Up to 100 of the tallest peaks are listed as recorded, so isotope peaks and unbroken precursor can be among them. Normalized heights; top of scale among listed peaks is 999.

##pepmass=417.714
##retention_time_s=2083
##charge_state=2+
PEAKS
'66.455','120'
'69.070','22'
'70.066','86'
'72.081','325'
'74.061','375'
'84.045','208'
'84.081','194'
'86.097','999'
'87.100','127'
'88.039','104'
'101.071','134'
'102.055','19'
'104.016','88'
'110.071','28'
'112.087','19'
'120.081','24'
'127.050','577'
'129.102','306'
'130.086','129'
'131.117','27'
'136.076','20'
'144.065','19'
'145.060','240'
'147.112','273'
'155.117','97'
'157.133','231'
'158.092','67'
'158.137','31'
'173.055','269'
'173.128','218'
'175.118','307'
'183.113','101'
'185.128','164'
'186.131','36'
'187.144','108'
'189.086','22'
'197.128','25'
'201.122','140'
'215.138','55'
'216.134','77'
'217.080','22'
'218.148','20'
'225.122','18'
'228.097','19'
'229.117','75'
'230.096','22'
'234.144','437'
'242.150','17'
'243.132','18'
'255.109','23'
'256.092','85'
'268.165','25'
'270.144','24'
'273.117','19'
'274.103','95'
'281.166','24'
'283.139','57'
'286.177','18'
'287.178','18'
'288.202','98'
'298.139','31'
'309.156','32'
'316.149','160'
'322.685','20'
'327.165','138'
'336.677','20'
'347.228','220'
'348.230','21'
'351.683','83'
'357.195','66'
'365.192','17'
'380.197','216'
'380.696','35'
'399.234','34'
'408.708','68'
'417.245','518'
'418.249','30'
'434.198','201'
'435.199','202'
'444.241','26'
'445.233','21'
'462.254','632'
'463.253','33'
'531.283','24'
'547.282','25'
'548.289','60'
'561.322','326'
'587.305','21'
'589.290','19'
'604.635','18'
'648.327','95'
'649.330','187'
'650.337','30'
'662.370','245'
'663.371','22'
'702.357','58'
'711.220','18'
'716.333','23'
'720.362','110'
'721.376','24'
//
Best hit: GDTVDLSK
Est. probability: 0.99
Also possible: none
Chemical formula: C34H59N9O15 | Matched intensity: 57% | Taxon: Mus musculus
Fragment ions:
147.112 y1
234.144 y2
347.228 y3
462.254 y4
561.322 y5
281.166 y5++
662.370 y6
173.055 b2
274.103 b3
129.102 y1-H2O
130.086 y1-NH3
216.134 y2-H2O
444.241 y4-H2O
322.685 y6-H2O++
380.197 y7-H2O++
256.092 b3-H2O
145.060 a2
408.708 precursor-H2O++
173.128 int(TV-CO)
183.113 int(TV-H2O)
189.086 int(DT-CO)
201.122 int(TV)
217.080 int(DT)
229.117 int(DL)
298.139 int(DTV-H2O)
316.149 int(DTV)
72.081 imm(V)
74.061 imm(T)
84.081 imm(K-NH3)
86.097 imm(L/I)
88.039 imm(D)
87.100 imm(L/I) isotope
348.230 y3 isotope
380.696 y7-H2O++ isotope
463.253 y4 isotope
663.371 y6 isotope
Apparently also in the isolation window: IATIGSDR, charge 2, m/z 416.73; its peaks: y1 175.118, b2 185.128, b3 286.177, y4 434.198, y5 547.282, y6 648.327

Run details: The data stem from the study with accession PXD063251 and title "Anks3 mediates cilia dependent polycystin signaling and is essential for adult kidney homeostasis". Sample origin: Mus musculus. Experimental condition: strain: Pkd1 flox/flox; Pax8rtTA; TetOCre; material: primary kidney cell culture; extract: anti-Anks3 immunoprecipitate, 75 kDa gel band. The digesting enzyme was trypsin. Instrument: Q Exactive Plus.